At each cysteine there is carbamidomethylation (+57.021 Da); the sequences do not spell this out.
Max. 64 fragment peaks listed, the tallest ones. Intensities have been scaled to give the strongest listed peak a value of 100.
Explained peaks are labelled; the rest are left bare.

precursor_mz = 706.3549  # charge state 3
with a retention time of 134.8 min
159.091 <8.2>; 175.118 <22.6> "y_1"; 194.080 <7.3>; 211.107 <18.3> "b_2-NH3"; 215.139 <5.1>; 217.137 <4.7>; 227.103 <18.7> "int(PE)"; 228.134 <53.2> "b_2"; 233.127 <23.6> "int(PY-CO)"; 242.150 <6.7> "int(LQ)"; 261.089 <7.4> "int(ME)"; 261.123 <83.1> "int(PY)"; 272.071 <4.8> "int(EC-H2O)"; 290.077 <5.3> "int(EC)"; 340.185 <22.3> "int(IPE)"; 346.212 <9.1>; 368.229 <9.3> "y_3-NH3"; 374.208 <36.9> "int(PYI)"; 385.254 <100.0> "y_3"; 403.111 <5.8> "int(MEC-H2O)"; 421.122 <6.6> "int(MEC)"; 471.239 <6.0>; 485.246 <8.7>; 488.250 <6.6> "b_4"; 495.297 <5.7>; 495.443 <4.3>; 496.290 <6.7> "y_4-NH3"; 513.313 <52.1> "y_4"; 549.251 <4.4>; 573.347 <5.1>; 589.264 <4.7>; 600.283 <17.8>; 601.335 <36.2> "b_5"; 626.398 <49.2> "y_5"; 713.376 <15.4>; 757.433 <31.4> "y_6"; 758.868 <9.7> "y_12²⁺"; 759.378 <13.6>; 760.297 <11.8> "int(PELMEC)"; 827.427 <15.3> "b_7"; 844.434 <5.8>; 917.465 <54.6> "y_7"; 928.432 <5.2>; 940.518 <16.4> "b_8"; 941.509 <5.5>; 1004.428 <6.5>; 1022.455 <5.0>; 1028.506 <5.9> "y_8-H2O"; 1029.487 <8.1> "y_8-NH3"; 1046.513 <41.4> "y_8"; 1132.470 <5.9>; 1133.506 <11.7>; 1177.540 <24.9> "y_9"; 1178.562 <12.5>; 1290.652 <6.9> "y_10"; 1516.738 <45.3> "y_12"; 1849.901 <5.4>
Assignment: VQPYIPELMECMLQPLR
Confidence: near certain, 99%
Modifications: only the fixed ones
Chemical formula: C94H153N23O26S3
Monoisotopic mass: 2116.0519 Da
Precursor error: -4.3 ppm
Bonds covered: 12 of 16
Neutral mass: 2116.043 Da
Residues the ladder does not order: V1-Q2, P3-Y4, P6-E7, P15-L16

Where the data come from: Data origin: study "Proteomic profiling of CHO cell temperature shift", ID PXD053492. The sample analysed here came from Cricetulus griseus. Recorded for this sample: strain: CHO-K1 (monoclonal antibody producing); material: cells; medium: SFM-II; treatment: temperature shift to 31 °C. The digestion used trypsin. Acquisition details: instrument Orbitrap Eclipse, fragmentation HCD.